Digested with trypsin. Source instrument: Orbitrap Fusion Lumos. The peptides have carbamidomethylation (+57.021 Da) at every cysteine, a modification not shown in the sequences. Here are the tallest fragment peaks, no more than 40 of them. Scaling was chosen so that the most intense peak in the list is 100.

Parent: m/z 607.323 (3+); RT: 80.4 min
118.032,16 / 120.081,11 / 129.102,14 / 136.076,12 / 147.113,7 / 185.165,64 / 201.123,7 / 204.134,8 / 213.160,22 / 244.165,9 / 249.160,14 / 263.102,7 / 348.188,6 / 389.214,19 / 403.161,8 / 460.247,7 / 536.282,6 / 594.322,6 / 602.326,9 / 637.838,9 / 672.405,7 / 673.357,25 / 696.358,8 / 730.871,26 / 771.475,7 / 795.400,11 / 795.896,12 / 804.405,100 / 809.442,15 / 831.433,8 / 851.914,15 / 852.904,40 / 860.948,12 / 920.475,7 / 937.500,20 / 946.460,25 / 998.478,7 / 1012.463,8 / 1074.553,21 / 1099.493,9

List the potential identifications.
VIFDASIKDTQNVGQGK
Confidence: almost certain, 99%

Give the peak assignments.
imm F at 120.081 | y(1)-H2O at 129.102 | y(1) at 147.113 | a(2) at 185.165 | int. SI at 201.123 | y(2) at 204.134 | b(2) at 213.160 | int. FD at 263.102 | y(4) at 389.214 | y(11)²⁺ at 594.322 | y(6) at 602.326 | y(12)²⁺ at 637.838 | y(13)²⁺ at 673.357 | y(14)²⁺ at 730.871 | y(15)-H2O²⁺ at 795.400 | y(15)-NH3²⁺ at 795.896 | y(15)²⁺ at 804.405 | y(8) at 831.433 | y(16)²⁺ at 860.948 | y(9) at 946.460 | y(10) at 1074.553